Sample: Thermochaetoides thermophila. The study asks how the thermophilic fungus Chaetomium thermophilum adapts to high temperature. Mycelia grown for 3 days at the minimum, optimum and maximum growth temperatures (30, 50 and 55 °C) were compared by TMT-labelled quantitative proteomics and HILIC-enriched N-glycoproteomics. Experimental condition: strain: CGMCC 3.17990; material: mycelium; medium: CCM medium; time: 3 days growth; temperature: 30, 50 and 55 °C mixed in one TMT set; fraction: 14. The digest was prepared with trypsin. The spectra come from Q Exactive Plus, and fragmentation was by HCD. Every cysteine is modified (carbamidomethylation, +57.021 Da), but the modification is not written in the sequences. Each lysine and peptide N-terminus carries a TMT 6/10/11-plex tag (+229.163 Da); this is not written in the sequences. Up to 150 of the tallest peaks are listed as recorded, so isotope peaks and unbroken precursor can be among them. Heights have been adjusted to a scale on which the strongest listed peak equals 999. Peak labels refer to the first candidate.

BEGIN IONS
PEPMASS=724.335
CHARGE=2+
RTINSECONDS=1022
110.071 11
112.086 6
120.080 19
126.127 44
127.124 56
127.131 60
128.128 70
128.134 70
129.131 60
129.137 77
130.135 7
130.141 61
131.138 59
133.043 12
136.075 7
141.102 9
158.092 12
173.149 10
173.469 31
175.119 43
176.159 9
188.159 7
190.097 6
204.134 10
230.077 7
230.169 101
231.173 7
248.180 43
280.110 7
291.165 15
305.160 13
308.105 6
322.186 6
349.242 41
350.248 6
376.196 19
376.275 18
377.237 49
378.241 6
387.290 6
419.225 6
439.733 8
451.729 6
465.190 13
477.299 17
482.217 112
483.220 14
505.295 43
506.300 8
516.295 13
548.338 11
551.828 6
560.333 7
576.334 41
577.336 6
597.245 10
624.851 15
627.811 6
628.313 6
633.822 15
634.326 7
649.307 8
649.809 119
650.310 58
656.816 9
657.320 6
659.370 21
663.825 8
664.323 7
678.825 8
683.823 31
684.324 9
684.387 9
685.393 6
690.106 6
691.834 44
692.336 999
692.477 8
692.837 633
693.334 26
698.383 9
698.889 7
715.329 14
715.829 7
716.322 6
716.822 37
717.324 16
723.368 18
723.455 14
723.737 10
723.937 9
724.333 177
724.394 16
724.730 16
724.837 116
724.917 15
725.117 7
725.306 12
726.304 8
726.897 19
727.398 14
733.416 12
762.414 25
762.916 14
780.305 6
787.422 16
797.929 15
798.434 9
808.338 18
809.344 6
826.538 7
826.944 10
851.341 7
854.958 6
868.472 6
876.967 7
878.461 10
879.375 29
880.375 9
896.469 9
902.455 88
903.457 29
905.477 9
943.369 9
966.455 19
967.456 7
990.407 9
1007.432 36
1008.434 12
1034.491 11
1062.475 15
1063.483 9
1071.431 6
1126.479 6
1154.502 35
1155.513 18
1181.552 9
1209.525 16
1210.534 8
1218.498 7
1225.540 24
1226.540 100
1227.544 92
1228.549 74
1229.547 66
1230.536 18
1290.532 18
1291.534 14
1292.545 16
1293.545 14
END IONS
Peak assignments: 175.119 [y(1)+ +R], 322.186 [y(2)+ +F], 482.217 [y(3)+ +C], 597.245 [y(4)+ +D], 943.369 [y(7)+ +AM[Oxidation]Q], 1071.431 [y(8)+ +Q], 377.237 [b(1)+ +F], 505.295 [b(2)+ +Q], 576.334 [b(3)+ +A], 966.455 [b(6)+ +M[Oxidation]QD], 1126.479 [b(7)+ +C], 158.092 [y(1)-NH3+], 305.160 [y(2)-NH3+], 465.190 [y(3)-NH3+], 808.338 [y(6)-CH4SO+], 879.375 [y(7)-CH4SO+], 1007.432 [y(8)-CH4SO+], 659.370 [b(4)-CH4SO+], 902.455 [b(6)-CH4SO+], 349.242 [a(1)+], 477.299 [a(2)+], 548.338 [a(3)+], 692.336 [precursor-CH4SO++], 715.329 [precursor-H2O++], 724.333 [precursor++], 112.086 [R-NH3 immonium], 120.080 [F immonium], 133.043 [C(cam) immonium], 230.169 [cleaved tag], 126.127 [reporter], 127.124 [reporter], 127.131 [reporter], 128.128 [reporter], 128.134 [reporter], 129.131 [reporter], 129.137 [reporter], 130.135 [reporter], 130.141 [reporter], 131.138 [reporter], 231.173 [cleaved tag 13C], 350.248 [a(1)+ 13C], 378.241 [b(1)+ 13C], 483.220 [y(3)+ 13C], 506.300 [b(2)+ 13C], 577.336 [b(3)+ 13C], 692.837 [precursor-CH4SO++ 13C], 693.334 [precursor-CH4SO++ 13C2], 715.829 [precursor-H2O++ 13C], 724.837 [precursor++ 13C], 809.344 [y(6)-CH4SO+ 13C], 880.375 [y(7)-CH4SO+ 13C], 903.457 [b(6)-CH4SO+ 13C], 967.456 [b(6)+ 13C], 1008.434 [y(8)-CH4SO+ 13C]
Match: FQAM[Oxidation]QDCFR
Estimated probability: 99%
Chemical formula: C59[13C]4H95N16[15N]O18S2; Intensity explained: 68%; Backbone bonds with an ion: 7 of 8; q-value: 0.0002; Source protein: Mitochondrial intermembrane space import and assembly protein 40 (CTHT_0064920, G0SG38); Location: 230-238; Taxon: Chaetomium thermophilum; Precursor neutral mass: 1446.655 Da; Residues the ladder does not order: M4-Q5